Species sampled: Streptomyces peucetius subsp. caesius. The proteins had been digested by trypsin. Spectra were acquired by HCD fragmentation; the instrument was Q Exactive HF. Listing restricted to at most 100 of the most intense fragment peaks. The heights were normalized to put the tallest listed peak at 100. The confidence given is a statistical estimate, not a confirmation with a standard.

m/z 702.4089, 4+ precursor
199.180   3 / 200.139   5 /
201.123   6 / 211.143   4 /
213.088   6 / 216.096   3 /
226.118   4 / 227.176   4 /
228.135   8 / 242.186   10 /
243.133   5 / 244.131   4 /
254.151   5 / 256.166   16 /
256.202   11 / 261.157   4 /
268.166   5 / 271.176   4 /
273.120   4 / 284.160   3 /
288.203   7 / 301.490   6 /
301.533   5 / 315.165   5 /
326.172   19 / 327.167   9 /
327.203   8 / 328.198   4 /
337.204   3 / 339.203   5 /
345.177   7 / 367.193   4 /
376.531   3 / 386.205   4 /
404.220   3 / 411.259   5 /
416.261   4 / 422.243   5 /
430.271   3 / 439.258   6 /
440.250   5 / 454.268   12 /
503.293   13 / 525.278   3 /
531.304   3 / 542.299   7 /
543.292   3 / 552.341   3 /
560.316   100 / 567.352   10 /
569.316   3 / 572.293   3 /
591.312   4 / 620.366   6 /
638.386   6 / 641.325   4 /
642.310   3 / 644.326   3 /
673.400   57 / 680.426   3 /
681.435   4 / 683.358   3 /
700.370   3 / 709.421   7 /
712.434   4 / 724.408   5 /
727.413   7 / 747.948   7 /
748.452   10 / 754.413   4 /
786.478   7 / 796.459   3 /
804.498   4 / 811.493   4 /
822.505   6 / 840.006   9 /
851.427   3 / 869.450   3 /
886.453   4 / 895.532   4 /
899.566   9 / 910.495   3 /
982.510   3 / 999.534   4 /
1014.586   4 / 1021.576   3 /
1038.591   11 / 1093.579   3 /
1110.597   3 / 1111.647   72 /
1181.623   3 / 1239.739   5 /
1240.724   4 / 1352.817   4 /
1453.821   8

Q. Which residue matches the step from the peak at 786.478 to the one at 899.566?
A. The step is 113.088; leucine or isoleucine (L/I) has residue mass 113.084 and matches it.

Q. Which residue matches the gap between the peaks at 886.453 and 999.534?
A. The interval measures 113.081 and matches leucine or isoleucine (L/I), residue mass 113.084.

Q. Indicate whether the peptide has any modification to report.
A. No modification to report.

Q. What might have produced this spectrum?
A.
1. SVGTINSLNLEAIAALKPDLILGSQLR: almost certain, 99%

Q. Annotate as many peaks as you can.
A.
560.316 → y5
1111.647 → y10
673.400 → y6
326.172 → int. PDL
256.166 → int. AIA
503.293 → y4
454.268 → int. LKPD
748.452 → y14++ isotope
242.186 → int. LK
840.006 → y16++
327.167 → b4-H2O
899.566 → y8
228.135 → int. IN
327.203 → int. AIAA
542.299 → y5-H2O
345.177 → b4
288.203 → y2
747.948 → y14++
786.478 → y7
201.123 → int. SL
213.088 → int. PD
439.258 → int. PDLI
620.366 → y11++
440.250 → b5-H2O
315.165 → int. INS
243.133 → int. LE
200.139 → int. IN-CO
1239.739 → y11
999.534 → b10
227.176 → int. LI
416.261 → y3
244.131 → b3
386.205 → int. GTIN
273.120 → int. GSQ
895.532 → y17-H2O++
271.176 → y2-NH3
886.453 → b9
1352.817 → y12
712.434 → y13++
328.198 → y6-H2O++
754.413 → b8-H2O
641.325 → b7-H2O
1014.586 → y9
804.498 → y15++
226.118 → b3-H2O
869.450 → b9-NH3
543.292 → y5-NH3
337.204 → y6++
1181.623 → b12-H2O
216.096 → int. SQ
199.180 → int. LI-CO
1110.597 → b11-H2O
982.510 → b10-NH3
642.310 → b7-NH3
572.293 → b6
552.341 → int. PDLIL

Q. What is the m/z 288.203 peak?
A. m/z 288.203 = y2; the last 2 residues (LR), charge 1+.

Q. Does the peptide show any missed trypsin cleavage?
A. No site was missed.

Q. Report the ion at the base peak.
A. The peak at m/z 560.316 is the ion y5, which here means the last 5 residues (GSQLR), charge 1+.